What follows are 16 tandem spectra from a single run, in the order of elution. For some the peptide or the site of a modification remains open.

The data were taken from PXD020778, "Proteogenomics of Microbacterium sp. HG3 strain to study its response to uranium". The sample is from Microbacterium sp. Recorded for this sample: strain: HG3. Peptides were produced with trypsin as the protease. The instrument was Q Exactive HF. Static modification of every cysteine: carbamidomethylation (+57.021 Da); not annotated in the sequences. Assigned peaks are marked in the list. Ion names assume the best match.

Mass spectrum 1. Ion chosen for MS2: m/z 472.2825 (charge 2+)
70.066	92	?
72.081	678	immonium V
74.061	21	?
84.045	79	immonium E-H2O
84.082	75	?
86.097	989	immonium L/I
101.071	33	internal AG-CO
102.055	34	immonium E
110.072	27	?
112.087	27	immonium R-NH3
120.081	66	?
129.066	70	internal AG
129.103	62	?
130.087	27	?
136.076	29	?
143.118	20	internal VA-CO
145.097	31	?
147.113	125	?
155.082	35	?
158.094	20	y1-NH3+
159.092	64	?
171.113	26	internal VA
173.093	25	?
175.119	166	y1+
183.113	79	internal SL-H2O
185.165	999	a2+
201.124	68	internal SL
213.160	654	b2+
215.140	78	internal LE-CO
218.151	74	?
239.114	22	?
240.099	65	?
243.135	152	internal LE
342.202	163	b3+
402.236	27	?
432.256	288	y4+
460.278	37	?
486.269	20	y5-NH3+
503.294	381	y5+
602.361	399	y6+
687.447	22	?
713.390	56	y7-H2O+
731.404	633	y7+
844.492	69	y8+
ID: VLEVAGSLR (leaning); VLEVAASVR (doubtful)
The fragments do not clearly separate these candidates.
Neutral mass: 942.550 Da

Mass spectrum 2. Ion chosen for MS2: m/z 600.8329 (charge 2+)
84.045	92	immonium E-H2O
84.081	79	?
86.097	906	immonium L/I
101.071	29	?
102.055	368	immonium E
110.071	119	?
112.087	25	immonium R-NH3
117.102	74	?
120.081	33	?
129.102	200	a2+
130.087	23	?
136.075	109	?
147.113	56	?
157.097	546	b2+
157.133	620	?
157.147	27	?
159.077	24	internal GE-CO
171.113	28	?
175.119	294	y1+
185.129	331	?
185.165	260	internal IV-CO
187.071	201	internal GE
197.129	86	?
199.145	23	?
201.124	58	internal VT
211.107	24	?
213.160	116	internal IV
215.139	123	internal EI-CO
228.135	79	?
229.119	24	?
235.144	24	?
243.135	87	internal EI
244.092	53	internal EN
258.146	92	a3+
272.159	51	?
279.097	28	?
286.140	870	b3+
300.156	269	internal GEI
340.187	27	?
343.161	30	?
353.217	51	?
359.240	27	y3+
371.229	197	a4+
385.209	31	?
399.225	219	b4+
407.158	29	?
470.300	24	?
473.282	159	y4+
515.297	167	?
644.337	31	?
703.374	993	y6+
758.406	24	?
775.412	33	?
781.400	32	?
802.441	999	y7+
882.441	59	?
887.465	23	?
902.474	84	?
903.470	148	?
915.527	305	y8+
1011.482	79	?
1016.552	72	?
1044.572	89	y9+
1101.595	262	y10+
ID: VGEIVTENALR (confident)
PTMs: none
Neutral mass: 1199.651 Da
Probable co-eluting peptide: AIVQDYVETHEPVGSR [z=3] - 185.129 b2+ | 515.297 y5+ | 644.337 y6+ | 781.400 y7+ | 882.441 y8+ | 1011.482 y9+

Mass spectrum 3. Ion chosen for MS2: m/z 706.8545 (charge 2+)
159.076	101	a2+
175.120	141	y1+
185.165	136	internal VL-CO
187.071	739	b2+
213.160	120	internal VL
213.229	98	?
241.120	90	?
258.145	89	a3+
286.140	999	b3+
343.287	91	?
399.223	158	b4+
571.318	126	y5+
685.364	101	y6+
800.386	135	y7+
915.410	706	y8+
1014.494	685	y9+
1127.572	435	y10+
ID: DAVLVDDNPEAVR (confident)
PTMs: none
Neutral mass: 1411.694 Da

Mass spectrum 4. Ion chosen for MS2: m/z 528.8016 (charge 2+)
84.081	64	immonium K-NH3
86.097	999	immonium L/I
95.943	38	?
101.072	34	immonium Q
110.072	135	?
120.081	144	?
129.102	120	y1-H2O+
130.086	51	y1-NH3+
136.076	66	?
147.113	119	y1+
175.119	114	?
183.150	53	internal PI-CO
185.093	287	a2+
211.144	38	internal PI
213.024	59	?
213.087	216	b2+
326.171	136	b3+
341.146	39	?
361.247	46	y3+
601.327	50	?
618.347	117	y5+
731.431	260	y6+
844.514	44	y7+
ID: DPILQETIK (confident)
PTMs: none
Neutral mass: 1055.589 Da

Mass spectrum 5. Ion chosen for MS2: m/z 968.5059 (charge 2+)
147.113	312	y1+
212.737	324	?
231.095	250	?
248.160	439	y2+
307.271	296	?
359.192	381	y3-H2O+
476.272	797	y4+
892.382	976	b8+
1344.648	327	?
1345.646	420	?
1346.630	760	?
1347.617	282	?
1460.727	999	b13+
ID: AGERTDFDKLVLDVETK (fairly confident)
PTMs: none
Neutral mass: 1934.997 Da

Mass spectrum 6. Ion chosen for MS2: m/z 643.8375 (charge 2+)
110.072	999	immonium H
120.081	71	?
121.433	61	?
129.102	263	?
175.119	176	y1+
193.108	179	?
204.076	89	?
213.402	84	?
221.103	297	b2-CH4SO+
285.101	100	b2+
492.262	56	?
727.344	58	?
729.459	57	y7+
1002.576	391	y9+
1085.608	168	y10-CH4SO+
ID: HM[Oxidation]SWLASIGLR (fairly confident)
PTMs: oxidation on M2
Neutral mass: 1285.660 Da

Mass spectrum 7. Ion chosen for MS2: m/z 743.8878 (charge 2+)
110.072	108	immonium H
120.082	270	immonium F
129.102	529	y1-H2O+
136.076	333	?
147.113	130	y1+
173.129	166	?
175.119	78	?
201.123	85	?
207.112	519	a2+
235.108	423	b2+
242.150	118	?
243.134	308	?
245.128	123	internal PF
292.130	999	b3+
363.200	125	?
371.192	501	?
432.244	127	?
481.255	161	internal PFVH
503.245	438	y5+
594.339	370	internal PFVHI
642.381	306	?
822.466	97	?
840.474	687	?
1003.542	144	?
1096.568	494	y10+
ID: SFGVPFVHIPSGDK (fairly confident)
PTMs: none
Neutral mass: 1485.761 Da

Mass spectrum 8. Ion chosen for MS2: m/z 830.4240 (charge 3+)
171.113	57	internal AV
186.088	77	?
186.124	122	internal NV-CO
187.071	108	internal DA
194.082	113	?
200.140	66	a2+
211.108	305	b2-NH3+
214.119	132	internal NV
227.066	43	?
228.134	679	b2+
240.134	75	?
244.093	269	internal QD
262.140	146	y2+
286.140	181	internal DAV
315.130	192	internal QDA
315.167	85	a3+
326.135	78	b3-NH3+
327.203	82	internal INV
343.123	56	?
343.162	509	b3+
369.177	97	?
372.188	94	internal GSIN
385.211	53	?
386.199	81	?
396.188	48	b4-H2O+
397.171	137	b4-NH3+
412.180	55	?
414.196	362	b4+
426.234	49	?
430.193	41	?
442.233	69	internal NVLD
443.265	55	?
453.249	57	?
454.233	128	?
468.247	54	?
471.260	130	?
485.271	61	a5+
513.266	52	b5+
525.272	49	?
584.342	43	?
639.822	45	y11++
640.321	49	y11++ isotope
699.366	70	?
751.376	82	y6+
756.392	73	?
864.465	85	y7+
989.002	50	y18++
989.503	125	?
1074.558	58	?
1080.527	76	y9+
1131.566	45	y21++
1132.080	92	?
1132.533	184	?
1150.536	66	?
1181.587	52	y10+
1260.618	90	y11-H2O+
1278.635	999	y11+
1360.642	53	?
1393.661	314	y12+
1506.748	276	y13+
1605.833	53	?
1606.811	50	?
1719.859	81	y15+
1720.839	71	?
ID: VQDAVGSINVLDPTSELGRFEDK (confident)
PTMs: none
Neutral mass: 2488.250 Da

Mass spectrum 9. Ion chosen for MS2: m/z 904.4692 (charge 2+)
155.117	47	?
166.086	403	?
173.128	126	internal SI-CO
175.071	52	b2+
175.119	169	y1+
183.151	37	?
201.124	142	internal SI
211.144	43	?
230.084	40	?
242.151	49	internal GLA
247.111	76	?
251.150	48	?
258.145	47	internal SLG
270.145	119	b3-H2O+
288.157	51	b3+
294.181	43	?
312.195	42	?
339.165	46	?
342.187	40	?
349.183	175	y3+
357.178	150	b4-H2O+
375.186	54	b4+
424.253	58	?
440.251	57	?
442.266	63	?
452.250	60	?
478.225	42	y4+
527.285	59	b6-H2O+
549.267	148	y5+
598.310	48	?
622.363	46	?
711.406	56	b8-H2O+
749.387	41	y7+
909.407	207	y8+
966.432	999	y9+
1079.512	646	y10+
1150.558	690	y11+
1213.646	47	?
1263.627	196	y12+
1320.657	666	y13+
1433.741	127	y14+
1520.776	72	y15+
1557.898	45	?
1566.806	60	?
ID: SSISLGLALGCSIAESSR (confident)
PTMs: only the fixed ones
Neutral mass: 1806.924 Da

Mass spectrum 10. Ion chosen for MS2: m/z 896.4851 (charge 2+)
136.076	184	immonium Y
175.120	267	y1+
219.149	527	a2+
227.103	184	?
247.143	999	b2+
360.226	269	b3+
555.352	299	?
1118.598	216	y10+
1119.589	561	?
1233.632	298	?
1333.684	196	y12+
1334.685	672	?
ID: FVIVTNGPIEEALAYR (fairly confident)
PTMs: none
Neutral mass: 1790.956 Da

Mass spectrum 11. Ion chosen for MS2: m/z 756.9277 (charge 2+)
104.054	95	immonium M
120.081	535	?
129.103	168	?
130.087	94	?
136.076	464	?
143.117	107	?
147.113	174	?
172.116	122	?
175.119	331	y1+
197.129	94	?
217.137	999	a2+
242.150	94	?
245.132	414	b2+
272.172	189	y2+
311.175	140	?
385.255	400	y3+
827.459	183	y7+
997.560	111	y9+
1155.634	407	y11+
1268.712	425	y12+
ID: MIIGTGIDLVDIPR (confident)
PTMs: none
Neutral mass: 1511.841 Da

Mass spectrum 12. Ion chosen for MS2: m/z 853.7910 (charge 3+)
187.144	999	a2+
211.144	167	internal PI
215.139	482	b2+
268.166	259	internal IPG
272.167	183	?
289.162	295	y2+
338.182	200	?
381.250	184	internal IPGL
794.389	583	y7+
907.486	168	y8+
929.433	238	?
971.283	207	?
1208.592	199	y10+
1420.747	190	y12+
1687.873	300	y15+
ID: TLGSTTTPIPGLLVWDLPVHGDNR (fairly confident)
PTMs: none
Neutral mass: 2558.351 Da

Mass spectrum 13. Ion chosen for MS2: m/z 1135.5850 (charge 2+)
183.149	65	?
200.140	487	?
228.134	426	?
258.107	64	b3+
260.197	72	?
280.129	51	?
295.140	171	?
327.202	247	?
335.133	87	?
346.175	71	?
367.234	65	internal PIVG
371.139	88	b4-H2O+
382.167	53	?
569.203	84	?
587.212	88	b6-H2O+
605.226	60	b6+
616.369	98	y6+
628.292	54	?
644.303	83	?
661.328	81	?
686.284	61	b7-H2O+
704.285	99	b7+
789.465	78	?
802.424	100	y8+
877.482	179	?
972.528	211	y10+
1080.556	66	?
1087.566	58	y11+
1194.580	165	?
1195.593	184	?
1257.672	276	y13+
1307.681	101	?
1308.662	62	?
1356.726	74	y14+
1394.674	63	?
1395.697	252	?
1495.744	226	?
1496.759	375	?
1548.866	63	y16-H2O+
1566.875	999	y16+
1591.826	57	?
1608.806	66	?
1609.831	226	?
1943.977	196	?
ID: EAGMTDVPIVGIDGIADGLEAVK (fairly confident)
PTMs: none
Neutral mass: 2269.155 Da

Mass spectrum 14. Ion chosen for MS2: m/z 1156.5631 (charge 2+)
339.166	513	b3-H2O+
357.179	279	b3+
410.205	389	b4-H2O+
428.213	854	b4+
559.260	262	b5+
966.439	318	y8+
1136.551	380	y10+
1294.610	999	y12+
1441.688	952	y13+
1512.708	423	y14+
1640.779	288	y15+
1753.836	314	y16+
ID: EVQAMIQAFGTGIGEEFDIEK (fairly confident)
PTMs: none
Neutral mass: 2311.112 Da

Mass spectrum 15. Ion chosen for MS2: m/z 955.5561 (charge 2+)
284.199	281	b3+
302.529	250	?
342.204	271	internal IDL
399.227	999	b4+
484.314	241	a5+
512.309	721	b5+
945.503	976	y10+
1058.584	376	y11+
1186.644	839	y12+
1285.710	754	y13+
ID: LGIDLLVQLGSEGAIQGVK (fairly confident)
PTMs: none
Neutral mass: 1909.098 Da

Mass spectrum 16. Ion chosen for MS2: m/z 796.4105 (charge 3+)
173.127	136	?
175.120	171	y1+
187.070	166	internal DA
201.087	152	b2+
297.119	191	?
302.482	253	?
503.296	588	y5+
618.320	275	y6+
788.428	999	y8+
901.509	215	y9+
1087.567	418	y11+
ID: AEAELMVASLDAVDALGLDGATVR (fairly confident)
PTMs: none
Neutral mass: 2386.210 Da